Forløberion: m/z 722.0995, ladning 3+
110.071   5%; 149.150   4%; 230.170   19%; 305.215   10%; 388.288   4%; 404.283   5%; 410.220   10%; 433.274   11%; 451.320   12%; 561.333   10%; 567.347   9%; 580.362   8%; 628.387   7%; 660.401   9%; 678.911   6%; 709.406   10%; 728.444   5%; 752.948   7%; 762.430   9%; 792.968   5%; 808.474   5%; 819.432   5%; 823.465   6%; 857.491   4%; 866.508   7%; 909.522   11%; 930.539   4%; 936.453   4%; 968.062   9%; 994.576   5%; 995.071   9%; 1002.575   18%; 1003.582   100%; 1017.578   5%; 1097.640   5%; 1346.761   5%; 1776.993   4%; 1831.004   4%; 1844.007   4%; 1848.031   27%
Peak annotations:
* 451.32 = y1
* 433.27 = b1
* 909.52 = y5
* 305.22 = whole tag
* 709.41 = y3
* 561.33 = b2
* 660.40 = b3
* 580.36 = y2
* 866.51 = y9 2+
* 628.39 = b5 2+
* 752.95 = y7 2+
* 678.91 = b6 2+
* 823.47 = b4
* 808.47 = y4
* 792.97 = b8 2+
* 728.44 = b7 2+
* 857.49 = b9 2+
Likeliest peptide: [TMTpro]-QQVYK[TMTpro]TVEEK[TMTpro]
Estimated confidence: 99%
Formula: C79[13C]21H165N17[15N]6O28
Precursor mass error: +2.1 ppm
Explained intensity: 33%
Cleavages seen: 9 of 9
Taxon: Mus musculus
Residues whose order the peaks leave open: none

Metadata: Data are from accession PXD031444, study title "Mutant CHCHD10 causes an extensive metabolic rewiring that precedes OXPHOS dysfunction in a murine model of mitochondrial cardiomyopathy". Sample origin: Mus musculus. Recorded for this sample: material: heart. Enzyme: trypsin. Peptides were fragmented with HCD and the spectra were recorded on Orbitrap Fusion Lumos.